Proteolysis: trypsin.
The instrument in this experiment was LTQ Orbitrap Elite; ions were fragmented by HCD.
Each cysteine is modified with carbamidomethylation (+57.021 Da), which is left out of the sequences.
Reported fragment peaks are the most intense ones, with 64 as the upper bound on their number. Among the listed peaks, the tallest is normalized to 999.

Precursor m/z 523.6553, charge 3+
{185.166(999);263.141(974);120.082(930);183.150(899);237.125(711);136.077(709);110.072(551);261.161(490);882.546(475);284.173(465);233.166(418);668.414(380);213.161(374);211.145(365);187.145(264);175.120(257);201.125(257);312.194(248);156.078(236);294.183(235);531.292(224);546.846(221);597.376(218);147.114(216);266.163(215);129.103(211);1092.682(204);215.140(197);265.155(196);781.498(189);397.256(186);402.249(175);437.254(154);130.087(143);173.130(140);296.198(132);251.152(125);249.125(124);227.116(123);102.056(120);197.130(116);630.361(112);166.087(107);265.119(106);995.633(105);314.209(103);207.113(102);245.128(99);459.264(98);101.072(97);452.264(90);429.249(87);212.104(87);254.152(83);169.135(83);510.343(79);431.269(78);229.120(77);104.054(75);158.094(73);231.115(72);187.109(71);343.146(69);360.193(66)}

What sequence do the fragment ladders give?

With a charge of 3+, the precursor at m/z 523.6553 amounts to 1567.944 Da as a neutral molecule.

y ions: C-terminus first, starting mass water plus a proton (19.018):
y1 147.114: +128.096 = K
y2 284.173: +137.059 = H
y3 397.256: +113.083 = L/I
y4 510.343: +113.087 = L/I
y5 597.376: +87.033 = S
y6 668.414: +71.038 = A
y7 781.498: +113.084 = L/I
y8 882.546: +101.048 = T
y9 995.633: +113.087 = L/I
y10 1092.682: +97.049 = P
Difference between MH+ and the last y ion: 476.27 = a gap that this step does not resolve

Beginning at a proton (1.007), read the b ions from the N-terminus:
b2 213.161: +212.154 = a gap consistent with L/I + V
b3 314.209: +101.048 = T

Across the two ladders, b 314.209 to the complement of y 1092.682: 163.07 = Y

Reading, N- to C-terminus: {212.154}TYPLTLASLLHK (unresolved stretches are given as masses). Leu and Ile weigh the same, so both are written L.

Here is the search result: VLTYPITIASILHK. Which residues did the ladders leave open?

212.154 = VL (calculated 212.152)
Peptide mass: 1567.934 Da (calculated).

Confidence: 99%
Fragment ions:
185.166	a2
136.077	immonium Y
110.072	immonium H
882.546	y8
284.173	y2
668.414	y6
213.161	b2
312.194	int PIT
294.183	int PIT-H2O
546.846	y10 2+
597.376	y5
147.114	y1
266.163	y2-H2O
129.103	y1-H2O
1092.682	y10
781.498	y7
397.256	y3
130.087	y1-NH3
296.198	b3-H2O
995.633	y9
314.209	b3
459.264	b4-H2O
510.343	y4